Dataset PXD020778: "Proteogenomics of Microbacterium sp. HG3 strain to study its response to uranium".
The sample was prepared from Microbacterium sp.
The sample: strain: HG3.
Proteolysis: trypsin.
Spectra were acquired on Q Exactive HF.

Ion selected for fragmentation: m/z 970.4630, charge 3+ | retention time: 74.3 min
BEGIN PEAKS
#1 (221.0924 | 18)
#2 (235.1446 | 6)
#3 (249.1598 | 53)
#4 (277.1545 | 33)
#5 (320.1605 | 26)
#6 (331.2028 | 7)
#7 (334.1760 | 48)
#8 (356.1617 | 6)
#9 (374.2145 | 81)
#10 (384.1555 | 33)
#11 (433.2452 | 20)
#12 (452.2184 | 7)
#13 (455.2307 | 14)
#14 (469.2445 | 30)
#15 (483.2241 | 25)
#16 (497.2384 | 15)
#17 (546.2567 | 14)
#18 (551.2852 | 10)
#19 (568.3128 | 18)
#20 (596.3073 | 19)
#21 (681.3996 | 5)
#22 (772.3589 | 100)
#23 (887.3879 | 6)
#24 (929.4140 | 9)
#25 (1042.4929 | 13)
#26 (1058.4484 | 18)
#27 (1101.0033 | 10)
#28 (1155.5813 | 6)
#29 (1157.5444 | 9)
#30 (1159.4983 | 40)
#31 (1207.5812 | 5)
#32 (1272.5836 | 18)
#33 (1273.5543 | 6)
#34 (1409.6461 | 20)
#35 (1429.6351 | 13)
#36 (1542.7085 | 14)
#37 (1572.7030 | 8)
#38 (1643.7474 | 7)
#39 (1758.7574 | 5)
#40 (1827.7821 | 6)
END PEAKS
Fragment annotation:
221.09,YG internal
249.16,a2
277.15,b2
320.16,GYV internal
334.18,b3
374.21,y4
384.16,YGY internal
433.25,GYVL internal
469.24,a4
483.22,YGYV internal
497.24,b4
546.26,y6
568.31,a5
596.31,b5
772.36,y8
887.39,y9
1058.45,y11
1101.00,y23++
1157.54,y24++
1159.50,y12
1272.58,y13
1409.65,y14
1572.70,y15
1643.75,y16
1758.76,y17
Potential peptides:
1. IYGYVLGGGVTADAYHITGNDPEGN[Deamidated]GAAR | confident, 98%
PTMs: deamidation on N25 | Theoretical neutral mass: 2908.3628 Da | Precursor error: +1.5 ppm | Intensity explained: 84% | Bond coverage: 16 of 28 | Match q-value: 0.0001 | Residues the ladder does not order: I1-Y2, G7-A12, G19-N20, P22-E23, G24-N25, G26-R29